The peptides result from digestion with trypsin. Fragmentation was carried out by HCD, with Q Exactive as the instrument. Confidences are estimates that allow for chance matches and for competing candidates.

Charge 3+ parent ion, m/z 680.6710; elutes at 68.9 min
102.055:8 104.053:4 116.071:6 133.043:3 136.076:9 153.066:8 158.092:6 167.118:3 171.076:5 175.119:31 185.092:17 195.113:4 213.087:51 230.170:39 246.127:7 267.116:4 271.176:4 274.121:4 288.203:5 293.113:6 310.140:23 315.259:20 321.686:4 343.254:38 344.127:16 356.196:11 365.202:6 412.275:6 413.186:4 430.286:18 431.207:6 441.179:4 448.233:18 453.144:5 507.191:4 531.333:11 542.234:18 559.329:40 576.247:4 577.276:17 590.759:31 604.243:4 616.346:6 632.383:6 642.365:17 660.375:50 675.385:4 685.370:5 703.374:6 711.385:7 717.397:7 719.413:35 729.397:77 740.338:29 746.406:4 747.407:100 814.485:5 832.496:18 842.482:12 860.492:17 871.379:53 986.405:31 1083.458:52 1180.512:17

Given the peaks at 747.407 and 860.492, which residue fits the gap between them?
The two peaks differ by 113.085; this matches leucine or isoleucine (L/I), residue mass 113.084.

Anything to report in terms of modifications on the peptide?
Yes: a TMT 6/10/11-plex tag on the N-terminus and carbamidomethylation on C13.

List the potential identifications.
1) [+229.1629]-ISETSLPPDMYEC[+57.0215]LR: 99%

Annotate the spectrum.
Imm-E = 102.055, Imm-M = 104.053, Imm-C(cam) = 133.043, Imm-Y = 136.076, y(1)-NH3 = 158.092, internal PP-CO = 167.118, y(1) = 175.119, internal PD-CO = 185.092, internal PP = 195.113, internal PD = 213.087, intact tag = 230.170, internal C[+57.0215]L-CO = 246.127, y(2)-NH3 = 271.176, internal C[+57.0215]L = 274.121, y(2) = 288.203, internal YE = 293.113, internal PPD = 310.140, a(1) = 315.259, b(1) = 343.254, internal PDM = 344.127, b(2)-H2O = 412.275, b(2) = 430.286, y(3)-NH3 = 431.207, internal PPDM = 441.179, y(3) = 448.233, internal YEC[+57.0215] = 453.144, internal PDMY = 507.191, a(3) = 531.333, y(8)++ = 542.234, b(3) = 559.329, y(4) = 577.276, y(9)++ = 590.759, internal PPDMY = 604.243, a(4) = 632.383, b(4)-H2O = 642.365, b(4) = 660.375, a(5) = 719.413, b(5)-H2O = 729.397, y(5) = 740.338, b(5) = 747.407, a(6) = 832.496, b(6)-H2O = 842.482, b(6) = 860.492, y(6) = 871.379, y(7) = 986.405, y(8) = 1083.458, y(9) = 1180.512

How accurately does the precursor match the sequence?
The theoretical value, m/z 680.6708, yields a relative error of +0.3 ppm.

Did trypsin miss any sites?
There are none.